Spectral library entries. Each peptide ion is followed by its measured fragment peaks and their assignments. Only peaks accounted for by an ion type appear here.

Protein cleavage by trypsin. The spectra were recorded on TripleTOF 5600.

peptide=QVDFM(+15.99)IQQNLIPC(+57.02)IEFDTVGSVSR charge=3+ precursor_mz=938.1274
371.1686	7	internal QQN
448.2487	4	y4
500.2164	4	internal PC(+57.02)IE
505.2695	7	y5
705.3873	7	y7
750.3368	4	b6
762.3173	4	internal PC(+57.02)IEFD
790.4066	4	y14^2
820.4226	4	y8
878.4028	4	b7
967.4935	6	y9
1096.5270	9	y10
1120.5073	13	b9
1209.6107	5	y11
1216.5522	4	b10-17
1233.6136	8	b10
1346.6786	33	b11
1466.6904	100	y13
ID confidence: 90%